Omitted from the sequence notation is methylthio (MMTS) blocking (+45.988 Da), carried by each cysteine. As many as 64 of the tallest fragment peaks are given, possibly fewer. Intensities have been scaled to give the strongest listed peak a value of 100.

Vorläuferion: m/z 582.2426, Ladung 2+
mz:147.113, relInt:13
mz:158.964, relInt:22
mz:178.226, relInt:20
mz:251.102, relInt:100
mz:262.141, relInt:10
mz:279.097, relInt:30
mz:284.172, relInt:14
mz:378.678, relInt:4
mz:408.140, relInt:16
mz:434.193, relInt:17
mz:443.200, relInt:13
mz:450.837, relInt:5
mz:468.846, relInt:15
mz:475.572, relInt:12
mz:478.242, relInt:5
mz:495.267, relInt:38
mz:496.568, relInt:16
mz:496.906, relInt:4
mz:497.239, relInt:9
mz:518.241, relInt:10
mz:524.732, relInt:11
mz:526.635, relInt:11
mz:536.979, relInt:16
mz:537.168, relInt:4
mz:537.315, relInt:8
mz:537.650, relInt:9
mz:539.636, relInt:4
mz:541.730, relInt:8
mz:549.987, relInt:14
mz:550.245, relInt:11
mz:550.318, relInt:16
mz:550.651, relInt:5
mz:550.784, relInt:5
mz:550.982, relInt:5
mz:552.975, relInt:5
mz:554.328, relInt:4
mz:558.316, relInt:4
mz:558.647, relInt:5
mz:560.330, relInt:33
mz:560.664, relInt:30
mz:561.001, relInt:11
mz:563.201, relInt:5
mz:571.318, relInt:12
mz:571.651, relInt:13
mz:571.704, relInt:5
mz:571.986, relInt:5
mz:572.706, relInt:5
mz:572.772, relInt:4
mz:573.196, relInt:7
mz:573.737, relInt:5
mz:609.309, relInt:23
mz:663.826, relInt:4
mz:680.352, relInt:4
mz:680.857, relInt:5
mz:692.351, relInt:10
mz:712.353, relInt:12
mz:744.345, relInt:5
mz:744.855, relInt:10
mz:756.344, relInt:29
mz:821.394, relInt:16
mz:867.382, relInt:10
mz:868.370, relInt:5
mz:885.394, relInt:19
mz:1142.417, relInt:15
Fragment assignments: [(147.113, "y1"), (251.102, "a2"), (279.097, "b2"), (284.172, "y2"), (378.678, "y6++"), (408.140, "b3"), (434.193, "y7-H2O++"), (443.200, "y7++"), (478.242, "y4-NH3"), (495.267, "y4"), (524.732, "y8++"), (537.168, "b4-H2O"), (550.245, "precursor-CH4SO++"), (573.737, "precursor-NH3++"), (609.309, "y5"), (692.351, "y6-CH4SO"), (756.344, "y6"), (821.394, "y7-CH4SO"), (867.382, "y7-H2O"), (868.370, "y7-NH3"), (885.394, "y7")]
Candidate sequences:
  DYEM[Oxidation]NPNHK (0.99)
PTMs: oxidation on M4
Molecular formula: C48H70N14O18S
Calculated mass: 1162.4713 Da
Mass error: -0.6 ppm
Share of listed intensity explained: 48%
Backbone bonds with an ion: 7 of 8
From protein: SAFB-like transcription modulator (Sltm, Q8CH25)
Residues: 296-304
Neutral mass: 1162.471 Da
Stretches of unproven order: P6-N7

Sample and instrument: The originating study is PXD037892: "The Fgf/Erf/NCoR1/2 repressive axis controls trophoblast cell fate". The analysed material came from Mus musculus. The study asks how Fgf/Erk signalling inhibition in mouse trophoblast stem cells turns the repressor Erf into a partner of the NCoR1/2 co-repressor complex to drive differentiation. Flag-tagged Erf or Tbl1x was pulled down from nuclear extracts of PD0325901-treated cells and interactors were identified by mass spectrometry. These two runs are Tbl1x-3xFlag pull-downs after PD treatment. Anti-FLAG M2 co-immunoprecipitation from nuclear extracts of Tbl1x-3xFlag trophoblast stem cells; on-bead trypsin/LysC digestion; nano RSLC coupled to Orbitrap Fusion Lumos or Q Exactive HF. Sample conditions: strain: TSGFP trophoblast stem cell line; material: trophoblast stem cells; genotype: Tbl1x-3xFlag overexpression; treatment: PD0325901; dose: 3 µM; extract: anti-FLAG co-immunoprecipitation of nuclear extract, on-bead digest; method: Orbitrap Fusion Lumos. Protein digestion was performed with trypsin. For these spectra the fragmentation method was HCD.